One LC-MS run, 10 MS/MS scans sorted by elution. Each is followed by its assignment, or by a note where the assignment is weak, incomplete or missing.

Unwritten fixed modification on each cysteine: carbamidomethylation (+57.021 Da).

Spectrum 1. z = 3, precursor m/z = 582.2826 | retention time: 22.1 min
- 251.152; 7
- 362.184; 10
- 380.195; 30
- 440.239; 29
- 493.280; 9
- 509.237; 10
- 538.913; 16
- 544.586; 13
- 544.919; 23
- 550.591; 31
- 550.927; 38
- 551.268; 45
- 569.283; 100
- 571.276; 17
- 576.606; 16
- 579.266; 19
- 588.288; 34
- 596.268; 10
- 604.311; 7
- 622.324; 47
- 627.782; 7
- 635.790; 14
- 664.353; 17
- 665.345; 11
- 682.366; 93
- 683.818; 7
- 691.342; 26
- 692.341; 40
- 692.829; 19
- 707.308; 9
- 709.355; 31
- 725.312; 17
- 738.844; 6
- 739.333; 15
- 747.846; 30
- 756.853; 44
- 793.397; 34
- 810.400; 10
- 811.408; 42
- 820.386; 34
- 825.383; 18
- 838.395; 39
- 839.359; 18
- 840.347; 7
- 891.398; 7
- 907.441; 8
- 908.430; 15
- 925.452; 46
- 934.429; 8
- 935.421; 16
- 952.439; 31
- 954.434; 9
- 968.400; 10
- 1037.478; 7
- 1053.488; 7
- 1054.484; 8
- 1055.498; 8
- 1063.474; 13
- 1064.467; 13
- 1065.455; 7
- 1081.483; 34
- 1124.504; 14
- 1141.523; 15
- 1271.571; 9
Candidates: no confident match

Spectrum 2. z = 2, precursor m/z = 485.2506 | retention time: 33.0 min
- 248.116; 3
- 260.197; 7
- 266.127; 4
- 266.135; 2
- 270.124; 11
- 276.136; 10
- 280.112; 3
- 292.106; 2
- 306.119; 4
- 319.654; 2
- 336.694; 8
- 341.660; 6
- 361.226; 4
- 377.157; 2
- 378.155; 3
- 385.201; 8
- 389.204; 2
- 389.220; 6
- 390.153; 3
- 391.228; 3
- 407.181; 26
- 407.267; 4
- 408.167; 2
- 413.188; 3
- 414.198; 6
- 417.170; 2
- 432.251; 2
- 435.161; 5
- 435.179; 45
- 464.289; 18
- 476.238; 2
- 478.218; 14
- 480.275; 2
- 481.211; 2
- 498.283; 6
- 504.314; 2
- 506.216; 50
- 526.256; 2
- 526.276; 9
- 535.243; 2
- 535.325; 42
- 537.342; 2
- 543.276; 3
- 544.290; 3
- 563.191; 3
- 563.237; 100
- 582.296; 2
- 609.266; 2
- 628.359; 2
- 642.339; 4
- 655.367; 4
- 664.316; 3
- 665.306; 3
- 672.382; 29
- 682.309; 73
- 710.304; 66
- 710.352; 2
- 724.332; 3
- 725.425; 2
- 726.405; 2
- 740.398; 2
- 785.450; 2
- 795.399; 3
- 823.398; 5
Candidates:
#1 [-18.0106]-EWHAGFLK, probability 70%
Peak identities: {"b5": 563.237, "a6": 682.309, "b6": 710.304, "b4": 506.216, "b3": 435.179, "y5": 535.325, "y6": 672.382, "a3": 407.181, "y4": 464.289, "a4": 478.218, "a2": 270.124, "int(AGF)": 276.136, "y6²⁺": 336.694, "y2": 260.197, "int(AGFL)": 389.220, "b7": 823.398, "int(HAG)": 266.127, "y6-NH3": 655.367, "y3": 407.267, "a7": 795.399, "b2-H2O": 280.112, "b3-H2O": 417.170, "a5": 535.243, "prec-H2O²⁺": 476.238}

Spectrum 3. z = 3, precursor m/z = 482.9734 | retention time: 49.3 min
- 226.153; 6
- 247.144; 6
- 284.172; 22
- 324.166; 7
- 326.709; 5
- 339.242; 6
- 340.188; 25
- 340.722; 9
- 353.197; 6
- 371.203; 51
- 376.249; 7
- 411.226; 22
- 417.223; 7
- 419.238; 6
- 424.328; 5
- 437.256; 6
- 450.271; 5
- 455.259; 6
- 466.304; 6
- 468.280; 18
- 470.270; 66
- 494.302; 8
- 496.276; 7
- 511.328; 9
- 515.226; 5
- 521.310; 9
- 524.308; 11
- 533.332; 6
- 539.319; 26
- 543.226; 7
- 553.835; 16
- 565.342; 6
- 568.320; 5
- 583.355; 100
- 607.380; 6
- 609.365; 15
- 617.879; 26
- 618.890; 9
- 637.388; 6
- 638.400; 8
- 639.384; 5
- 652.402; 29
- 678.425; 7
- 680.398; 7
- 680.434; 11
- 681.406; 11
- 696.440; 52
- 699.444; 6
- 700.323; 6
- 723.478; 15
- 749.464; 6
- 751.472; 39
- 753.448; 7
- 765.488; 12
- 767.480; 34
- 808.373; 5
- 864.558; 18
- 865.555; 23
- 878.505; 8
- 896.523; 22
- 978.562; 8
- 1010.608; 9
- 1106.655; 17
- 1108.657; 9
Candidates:
#1 VVK[+14.0157]PLEALLVSHK, probability 50%
Peak identities: {"y5": 583.355, "y4": 470.270, "y6": 696.440, "y3": 371.203, "b7": 751.472, "y7": 767.480, "int(PLE)": 340.188, "y8": 896.523, "y2": 284.172, "int(PLEA)": 411.226, "b8": 864.558, "y10": 1106.655, "y10²⁺": 553.835, "a7": 723.478, "int(PLEAL)": 524.308, "b6": 680.434, "b6²⁺": 340.722, "y8-H2O": 878.505, "int(VSH)": 324.166, "y6-H2O": 678.425, "int(PLEALL)": 637.388, "int(VK[+14.0157]P)": 339.242, "y7-H2O": 749.464, "y3-H2O": 353.197, "y5-H2O": 565.342}

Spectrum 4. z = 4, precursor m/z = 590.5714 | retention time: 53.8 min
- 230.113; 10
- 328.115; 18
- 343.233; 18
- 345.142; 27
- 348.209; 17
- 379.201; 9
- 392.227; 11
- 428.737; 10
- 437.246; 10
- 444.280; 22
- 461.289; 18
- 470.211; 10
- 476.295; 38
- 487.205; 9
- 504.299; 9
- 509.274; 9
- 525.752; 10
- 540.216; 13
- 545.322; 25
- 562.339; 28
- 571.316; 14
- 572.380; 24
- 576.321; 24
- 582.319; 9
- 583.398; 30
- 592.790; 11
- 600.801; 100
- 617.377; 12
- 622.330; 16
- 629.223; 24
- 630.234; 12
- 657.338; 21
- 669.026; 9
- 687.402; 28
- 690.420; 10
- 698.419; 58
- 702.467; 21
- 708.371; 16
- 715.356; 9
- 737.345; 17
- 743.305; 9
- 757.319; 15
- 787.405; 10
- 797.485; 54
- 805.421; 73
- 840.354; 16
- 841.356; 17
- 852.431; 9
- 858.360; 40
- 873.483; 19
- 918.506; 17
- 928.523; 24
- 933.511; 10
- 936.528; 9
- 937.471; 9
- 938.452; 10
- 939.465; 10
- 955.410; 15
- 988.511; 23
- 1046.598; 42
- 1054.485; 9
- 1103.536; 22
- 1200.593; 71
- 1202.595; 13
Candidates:
#1 LKPHLLSQEIPDDWDKTPVK, probability 75%
Peak identities: {"y10²⁺": 600.801, "y10": 1200.593, "b9": 1046.598, "b4": 476.295, "y6": 687.402, "int(SQE)": 345.142, "y5": 572.380, "int(PDDWD)": 629.223, "y8": 988.511, "y9": 1103.536, "y4": 444.280, "y11²⁺": 657.338, "b6": 702.467, "y7": 873.483, "y3": 343.233, "int(PHLL)": 461.289, "int(PDD)": 328.115, "int(PDDWDK)": 757.319, "y7²⁺": 437.246, "y7-NH3²⁺": 428.737}

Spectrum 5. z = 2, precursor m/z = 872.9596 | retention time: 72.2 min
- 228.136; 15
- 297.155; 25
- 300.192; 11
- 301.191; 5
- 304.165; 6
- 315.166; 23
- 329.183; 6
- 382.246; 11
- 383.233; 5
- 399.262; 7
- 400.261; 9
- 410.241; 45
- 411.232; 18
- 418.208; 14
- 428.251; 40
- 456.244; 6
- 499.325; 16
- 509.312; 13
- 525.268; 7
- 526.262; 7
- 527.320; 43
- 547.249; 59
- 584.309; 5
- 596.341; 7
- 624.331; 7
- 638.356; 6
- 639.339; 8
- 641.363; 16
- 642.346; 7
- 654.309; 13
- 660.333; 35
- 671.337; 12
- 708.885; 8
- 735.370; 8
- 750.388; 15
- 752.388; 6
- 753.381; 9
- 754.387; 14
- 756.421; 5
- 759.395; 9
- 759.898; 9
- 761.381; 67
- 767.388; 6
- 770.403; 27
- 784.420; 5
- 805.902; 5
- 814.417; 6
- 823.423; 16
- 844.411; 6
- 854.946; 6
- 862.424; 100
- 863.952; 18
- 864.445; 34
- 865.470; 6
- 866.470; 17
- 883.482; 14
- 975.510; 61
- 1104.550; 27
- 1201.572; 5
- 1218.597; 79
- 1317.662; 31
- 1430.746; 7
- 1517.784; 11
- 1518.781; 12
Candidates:
#1 VQSLVDEIVTLENER via the M+1 peak, probability 70%
#2 VQSLVDEIVTLEN[+0.9840]ER, probability 25%
Peak identities for the first candidate: {"y6": 761.381, "y4": 547.249, "b4-H2O": 410.241, "b5": 527.320, "b4": 428.251, "y5": 660.333, "b3-H2O": 297.155, "b3": 315.166, "prec-NH3²⁺": 863.952, "b8-H2O": 866.470, "a5": 499.325, "y13-NH3²⁺": 750.388, "b2": 228.136, "b7-H2O M+1": 754.387, "y3": 418.208, "b5-H2O": 509.312, "int(SLV)": 300.192, "b7-H2O": 753.381, "b6-H2O": 624.331, "b6": 642.346, "int(QSL)": 329.183, "y2": 304.165, "y14-NH3²⁺": 814.417}

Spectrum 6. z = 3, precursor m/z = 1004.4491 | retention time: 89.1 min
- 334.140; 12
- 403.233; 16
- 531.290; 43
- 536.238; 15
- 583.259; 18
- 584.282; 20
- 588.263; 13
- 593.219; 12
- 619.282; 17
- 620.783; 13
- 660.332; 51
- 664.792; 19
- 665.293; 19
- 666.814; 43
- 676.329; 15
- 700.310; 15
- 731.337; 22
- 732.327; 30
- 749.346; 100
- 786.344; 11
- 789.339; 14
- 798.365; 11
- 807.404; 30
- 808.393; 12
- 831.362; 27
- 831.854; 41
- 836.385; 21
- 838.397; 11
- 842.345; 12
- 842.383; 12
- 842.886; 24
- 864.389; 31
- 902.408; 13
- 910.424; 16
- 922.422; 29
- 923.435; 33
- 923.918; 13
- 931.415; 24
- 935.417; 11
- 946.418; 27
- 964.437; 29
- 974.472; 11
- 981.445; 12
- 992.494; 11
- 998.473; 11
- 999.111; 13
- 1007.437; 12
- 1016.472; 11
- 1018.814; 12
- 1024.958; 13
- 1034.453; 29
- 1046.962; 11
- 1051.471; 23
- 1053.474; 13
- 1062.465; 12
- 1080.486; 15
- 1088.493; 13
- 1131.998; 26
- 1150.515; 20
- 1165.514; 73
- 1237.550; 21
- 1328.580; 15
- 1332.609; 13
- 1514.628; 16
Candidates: not identified

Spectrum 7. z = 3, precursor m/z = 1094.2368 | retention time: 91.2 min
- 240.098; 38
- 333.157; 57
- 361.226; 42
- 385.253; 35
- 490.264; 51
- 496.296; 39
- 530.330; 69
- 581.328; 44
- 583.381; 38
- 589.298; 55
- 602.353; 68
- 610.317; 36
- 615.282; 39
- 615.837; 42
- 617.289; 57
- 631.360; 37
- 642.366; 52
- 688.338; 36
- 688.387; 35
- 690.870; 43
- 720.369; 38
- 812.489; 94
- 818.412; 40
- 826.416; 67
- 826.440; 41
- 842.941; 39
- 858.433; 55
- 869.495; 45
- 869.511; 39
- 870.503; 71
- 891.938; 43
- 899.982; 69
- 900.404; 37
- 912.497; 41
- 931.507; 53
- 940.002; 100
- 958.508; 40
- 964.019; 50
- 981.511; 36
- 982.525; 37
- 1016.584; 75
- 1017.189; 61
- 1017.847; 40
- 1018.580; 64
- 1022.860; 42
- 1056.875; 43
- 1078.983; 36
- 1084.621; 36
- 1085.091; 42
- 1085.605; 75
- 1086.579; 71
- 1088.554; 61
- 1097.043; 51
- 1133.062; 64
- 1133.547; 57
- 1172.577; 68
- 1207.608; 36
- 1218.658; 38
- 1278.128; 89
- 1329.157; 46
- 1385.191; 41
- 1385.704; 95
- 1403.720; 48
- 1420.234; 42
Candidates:
#1 LTQGLITN[+0.9840]GCHIVEINLSDNAFGPIGVEGLK, probability 35%
#2 LTQGLITNGCHIVEIN[+0.9840]LSDNAFGPIGVEGLK, probability 10%
Peak identities for the first candidate: {"y14-H2O": 1385.704, "y8": 812.489, "y10": 1016.584, "y6": 602.353, "b21²⁺": 1133.062, "prec-NH3³⁺": 1088.554, "y14": 1403.720, "y29³⁺": 1022.860, "y9": 869.511}

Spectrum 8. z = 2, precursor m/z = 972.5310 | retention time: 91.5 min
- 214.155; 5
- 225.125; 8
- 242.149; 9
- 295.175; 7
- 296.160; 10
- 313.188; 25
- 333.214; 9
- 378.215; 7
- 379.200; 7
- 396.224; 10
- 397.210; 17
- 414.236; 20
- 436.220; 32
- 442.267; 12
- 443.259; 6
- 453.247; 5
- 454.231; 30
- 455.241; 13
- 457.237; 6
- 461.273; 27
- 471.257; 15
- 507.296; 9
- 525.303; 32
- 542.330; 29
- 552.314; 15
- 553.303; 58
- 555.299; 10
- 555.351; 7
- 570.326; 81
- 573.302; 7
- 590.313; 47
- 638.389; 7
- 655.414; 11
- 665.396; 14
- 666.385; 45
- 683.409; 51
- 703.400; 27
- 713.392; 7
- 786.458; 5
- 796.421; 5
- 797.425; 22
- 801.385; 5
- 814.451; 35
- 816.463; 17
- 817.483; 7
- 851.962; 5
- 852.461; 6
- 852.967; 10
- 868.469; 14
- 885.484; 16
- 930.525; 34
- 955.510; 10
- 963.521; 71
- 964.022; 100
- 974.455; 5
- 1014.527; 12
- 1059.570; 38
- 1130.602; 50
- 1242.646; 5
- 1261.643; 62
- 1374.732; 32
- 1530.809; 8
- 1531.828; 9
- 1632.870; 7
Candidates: unknown

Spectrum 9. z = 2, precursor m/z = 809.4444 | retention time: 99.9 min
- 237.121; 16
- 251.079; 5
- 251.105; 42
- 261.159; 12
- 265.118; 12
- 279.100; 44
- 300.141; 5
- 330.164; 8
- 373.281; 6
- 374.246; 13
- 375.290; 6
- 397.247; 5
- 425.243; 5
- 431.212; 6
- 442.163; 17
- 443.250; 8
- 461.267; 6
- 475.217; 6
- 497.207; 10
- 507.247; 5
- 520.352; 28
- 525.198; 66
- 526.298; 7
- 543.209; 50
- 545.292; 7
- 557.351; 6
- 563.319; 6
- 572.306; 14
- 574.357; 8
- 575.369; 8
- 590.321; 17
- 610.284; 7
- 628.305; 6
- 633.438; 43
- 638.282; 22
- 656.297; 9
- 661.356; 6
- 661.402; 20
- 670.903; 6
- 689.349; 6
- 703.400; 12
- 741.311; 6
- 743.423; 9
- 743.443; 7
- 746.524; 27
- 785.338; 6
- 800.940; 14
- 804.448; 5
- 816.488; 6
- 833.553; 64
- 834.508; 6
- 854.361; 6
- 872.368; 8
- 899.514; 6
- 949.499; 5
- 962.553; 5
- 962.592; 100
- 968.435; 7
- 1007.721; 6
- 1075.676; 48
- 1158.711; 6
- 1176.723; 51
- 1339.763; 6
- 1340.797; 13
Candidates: no peptide assigned

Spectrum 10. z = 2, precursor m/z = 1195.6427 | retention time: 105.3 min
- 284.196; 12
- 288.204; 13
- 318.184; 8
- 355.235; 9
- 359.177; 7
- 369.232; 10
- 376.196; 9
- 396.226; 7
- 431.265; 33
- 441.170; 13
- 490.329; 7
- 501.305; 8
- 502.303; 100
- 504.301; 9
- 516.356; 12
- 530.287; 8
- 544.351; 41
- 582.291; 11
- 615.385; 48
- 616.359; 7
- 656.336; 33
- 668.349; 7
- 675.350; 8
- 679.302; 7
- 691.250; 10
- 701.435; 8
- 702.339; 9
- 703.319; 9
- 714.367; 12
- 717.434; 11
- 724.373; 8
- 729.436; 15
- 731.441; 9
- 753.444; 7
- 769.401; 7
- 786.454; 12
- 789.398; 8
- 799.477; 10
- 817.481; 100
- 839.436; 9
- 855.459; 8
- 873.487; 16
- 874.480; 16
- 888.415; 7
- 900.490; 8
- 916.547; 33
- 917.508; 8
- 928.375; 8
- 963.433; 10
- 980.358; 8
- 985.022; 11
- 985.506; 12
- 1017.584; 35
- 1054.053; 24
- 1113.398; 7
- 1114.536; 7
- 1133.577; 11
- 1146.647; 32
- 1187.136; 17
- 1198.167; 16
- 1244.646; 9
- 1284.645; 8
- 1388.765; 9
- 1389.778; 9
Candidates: unassigned

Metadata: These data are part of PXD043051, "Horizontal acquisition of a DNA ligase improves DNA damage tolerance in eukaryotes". Sample: Adineta vaga. The peptides come from proteins digested with trypsin. Source instrument: timsTOF Pro.